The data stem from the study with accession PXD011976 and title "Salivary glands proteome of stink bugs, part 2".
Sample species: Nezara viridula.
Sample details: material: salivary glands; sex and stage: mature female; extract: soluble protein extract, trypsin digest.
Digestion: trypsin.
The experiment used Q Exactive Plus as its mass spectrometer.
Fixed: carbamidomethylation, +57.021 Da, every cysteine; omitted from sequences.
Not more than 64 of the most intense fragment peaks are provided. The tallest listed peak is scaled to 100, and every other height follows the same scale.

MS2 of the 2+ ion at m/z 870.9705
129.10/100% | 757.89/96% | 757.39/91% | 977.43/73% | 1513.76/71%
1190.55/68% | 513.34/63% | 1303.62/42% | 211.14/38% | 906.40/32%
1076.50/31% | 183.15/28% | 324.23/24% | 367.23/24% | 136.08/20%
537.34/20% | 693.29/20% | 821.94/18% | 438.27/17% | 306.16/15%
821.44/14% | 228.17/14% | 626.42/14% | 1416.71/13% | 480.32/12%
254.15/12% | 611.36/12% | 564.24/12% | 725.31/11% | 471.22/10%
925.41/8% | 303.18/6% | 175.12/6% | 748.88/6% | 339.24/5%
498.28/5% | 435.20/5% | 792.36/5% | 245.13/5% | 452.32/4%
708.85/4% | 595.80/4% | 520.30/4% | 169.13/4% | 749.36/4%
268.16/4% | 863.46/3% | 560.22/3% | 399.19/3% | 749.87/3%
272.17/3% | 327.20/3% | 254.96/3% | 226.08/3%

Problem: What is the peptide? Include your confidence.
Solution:
#1 VKPLLNVANVEEEMR (very strong)

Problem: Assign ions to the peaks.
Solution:
| m/z | ion |
|---|---|
| 757.89 | y13 2+ isotope |
| 757.39 | y13 2+ |
| 977.43 | y8 |
| 1513.76 | y13 |
| 1190.55 | y10 |
| 1303.62 | y11 |
| 211.14 | b2-NH3 |
| 906.40 | y7 |
| 1076.50 | y9 |
| 324.23 | internal PLL |
| 537.34 | internal PLLNV |
| 693.29 | y5 |
| 821.94 | y14 2+ isotope |
| 438.27 | internal PLLN |
| 306.16 | y2 |
| 821.44 | y14 2+ |
| 228.17 | b2 |
| 1416.71 | y12 |
| 564.24 | y4 |
| 175.12 | y1 |
| 748.88 | y13-NH3 2+ |
| 339.24 | internal KPL |
| 435.20 | y3 |
| 792.36 | y6 |
| 452.32 | internal KPLL |
| 327.20 | internal LNV |

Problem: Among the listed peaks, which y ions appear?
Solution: y1, y2, y3, y4, y5, y6, y7, y8, y9, y10, y11, y12, y13 and y14.

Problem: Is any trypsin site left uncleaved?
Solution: There are none.